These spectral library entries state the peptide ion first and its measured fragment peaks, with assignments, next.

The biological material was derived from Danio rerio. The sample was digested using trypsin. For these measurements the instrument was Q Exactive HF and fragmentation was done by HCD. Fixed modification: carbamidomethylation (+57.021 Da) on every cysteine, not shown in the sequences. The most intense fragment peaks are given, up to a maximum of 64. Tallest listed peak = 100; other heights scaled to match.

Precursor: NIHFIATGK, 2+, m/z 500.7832
* 110.07 | 14 H immonium
* 112.08 | 47
* 120.08 | 8 F immonium
* 129.10 | 35 y1-H2O
* 130.09 | 11 y1-NH3
* 136.08 | 18
* 147.11 | 20 y1
* 155.12 | 23
* 169.10 | 6
* 169.13 | 4
* 173.13 | 14
* 175.12 | 20
* 181.10 | 4
* 183.11 | 7
* 186.12 | 4 y2-H2O
* 197.13 | 44
* 200.14 | 23 a2
* 201.12 | 12
* 204.13 | 15 y2
* 218.15 | 3
* 226.12 | 13
* 244.13 | 17
* 252.13 | 4
* 261.16 | 12
* 266.15 | 8
* 270.15 | 7
* 275.17 | 4
* 301.42 | 3
* 310.21 | 3
* 311.21 | 3
* 322.19 | 9
* 339.20 | 26
* 355.24 | 3
* 362.20 | 7
* 365.22 | 5
* 374.24 | 8
* 383.23 | 5
* 387.22 | 12 y7(2+)
* 400.24 | 11
* 443.76 | 3 y8(2+)
* 448.76 | 4
* 475.29 | 8
* 480.25 | 6
* 483.26 | 9
* 489.30 | 4 y5
* 492.27 | 3 p-NH3(2+)
* 497.27 | 4
* 498.27 | 5
* 519.23 | 4
* 539.32 | 6
* 546.33 | 9
* 608.34 | 5
* 623.34 | 4
* 625.36 | 5
* 626.36 | 8
* 636.37 | 9 y6
* 643.38 | 100
* 690.38 | 5
* 709.39 | 6
* 773.43 | 12 y7
* 799.46 | 14
* 800.48 | 9
* 803.47 | 11
* 886.50 | 19
Chance of being right: 99%

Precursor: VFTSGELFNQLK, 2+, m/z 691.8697
* 110.07 | 44
* 120.08 | 100 F immonium
* 129.10 | 52 y1-H2O
* 130.07 | 21
* 130.09 | 33 y1-NH3
* 133.06 | 7
* 136.08 | 41
* 143.12 | 16
* 146.06 | 9
* 147.11 | 42 y1
* 159.08 | 7
* 159.09 | 13
* 169.10 | 8
* 169.13 | 7
* 171.08 | 10
* 173.07 | 14
* 173.13 | 17
* 175.12 | 21
* 183.15 | 8
* 185.17 | 17
* 187.14 | 8
* 197.13 | 8
* 199.18 | 9
* 201.07 | 11
* 201.12 | 16
* 204.14 | 8
* 213.16 | 7
* 215.14 | 10
* 219.15 | 64 a2
* 221.13 | 12 int FT-CO
* 228.13 | 9
* 233.13 | 8
* 242.15 | 8 int QL
* 247.15 | 37 b2
* 249.12 | 9 int FT
* 260.20 | 14 y2
* 261.16 | 13 int LF
* 261.97 | 7
* 301.45 | 20
* 312.23 | 7
* 420.01 | 7
* 436.27 | 7
* 476.74 | 8
* 502.30 | 12 y4
* 568.82 | 7
* 600.27 | 8
* 649.37 | 18 y5
* 682.33 | 9
* 684.11 | 8
* 762.45 | 20 y6
* 835.48 | 8
* 850.45 | 8
* 888.44 | 7
* 891.48 | 10
* 916.45 | 8
* 948.51 | 27 y8
* 950.49 | 19
* 1009.46 | 8
* 1035.55 | 35 y9
* 1036.53 | 10
* 1084.62 | 8
* 1119.60 | 9
* 1136.61 | 50 y10
* 1137.59 | 26
Chance of being right: 99%